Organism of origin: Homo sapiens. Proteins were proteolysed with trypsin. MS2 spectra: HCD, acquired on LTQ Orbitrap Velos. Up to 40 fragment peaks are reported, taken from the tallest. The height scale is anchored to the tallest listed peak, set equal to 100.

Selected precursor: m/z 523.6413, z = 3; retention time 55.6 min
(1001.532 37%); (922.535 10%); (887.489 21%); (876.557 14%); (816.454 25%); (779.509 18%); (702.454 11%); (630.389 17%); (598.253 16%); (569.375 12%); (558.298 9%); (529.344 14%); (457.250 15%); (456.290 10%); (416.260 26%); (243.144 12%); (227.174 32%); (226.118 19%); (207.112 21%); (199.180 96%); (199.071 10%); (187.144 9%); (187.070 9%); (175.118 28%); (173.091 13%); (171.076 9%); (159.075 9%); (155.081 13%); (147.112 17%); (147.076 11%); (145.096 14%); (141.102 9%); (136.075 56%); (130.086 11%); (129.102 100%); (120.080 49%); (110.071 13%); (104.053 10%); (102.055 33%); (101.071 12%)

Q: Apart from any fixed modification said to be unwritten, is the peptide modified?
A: No.

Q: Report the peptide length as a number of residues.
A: 14 residues in total.

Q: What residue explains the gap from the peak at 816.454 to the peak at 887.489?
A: The residue mass of alanine (A) is 71.037, which matches the gap of 71.035.

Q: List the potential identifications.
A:
#1 LIVNKNAGETLLQR, probability 99%

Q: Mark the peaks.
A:
- 175.118: y1 +R
- 416.260: y3 +LQ
- 529.344: y4 +L
- 630.389: y5 +T
- 816.454: y7 +GE
- 887.489: y8 +A
- 1001.532: y9 +N
- 227.174: b2 +LI
- 199.180: a2
- 101.071: imm(Q)
- 102.055: imm(E)

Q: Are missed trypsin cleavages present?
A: 1 missed: after K5.